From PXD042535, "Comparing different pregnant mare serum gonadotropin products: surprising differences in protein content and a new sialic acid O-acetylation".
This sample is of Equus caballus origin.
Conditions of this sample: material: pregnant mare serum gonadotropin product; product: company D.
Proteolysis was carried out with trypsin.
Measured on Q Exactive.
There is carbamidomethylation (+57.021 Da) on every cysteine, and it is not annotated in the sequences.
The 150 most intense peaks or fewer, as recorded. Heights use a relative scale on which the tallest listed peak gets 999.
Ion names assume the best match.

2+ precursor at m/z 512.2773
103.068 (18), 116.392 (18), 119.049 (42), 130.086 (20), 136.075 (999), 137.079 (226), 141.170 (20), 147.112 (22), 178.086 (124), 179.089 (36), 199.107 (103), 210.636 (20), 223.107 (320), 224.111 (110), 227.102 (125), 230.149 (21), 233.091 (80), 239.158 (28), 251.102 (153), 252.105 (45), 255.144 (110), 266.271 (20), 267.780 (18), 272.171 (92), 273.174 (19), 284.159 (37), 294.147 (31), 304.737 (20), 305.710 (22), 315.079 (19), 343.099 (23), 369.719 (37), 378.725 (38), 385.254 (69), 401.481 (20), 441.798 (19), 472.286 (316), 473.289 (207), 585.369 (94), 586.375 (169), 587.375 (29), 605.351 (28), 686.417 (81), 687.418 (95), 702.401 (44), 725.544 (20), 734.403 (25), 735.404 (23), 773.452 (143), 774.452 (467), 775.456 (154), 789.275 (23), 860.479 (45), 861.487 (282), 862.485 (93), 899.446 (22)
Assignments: 136.075 Y immonium, 137.079 Y immonium 13C, 223.107 a2, 224.111 a2 13C, 233.091 b2-18, 251.102 b2, 252.105 b2 13C, 255.144 y2-17, 272.171 y2, 273.174 y2 13C, 385.254 y3, 472.286 y4, 473.289 y4 13C, 585.369 y5, 686.417 y6, 773.452 y7, 860.479 y8
Likeliest peptide: YSSTLSLPR
How sure: very high
Mods: none
Elemental formula: C45H74N12O15
Mass error: +0.4 ppm
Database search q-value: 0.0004
Neutral mass: 1022.540 Da
Residues the ladder does not order: P8-R9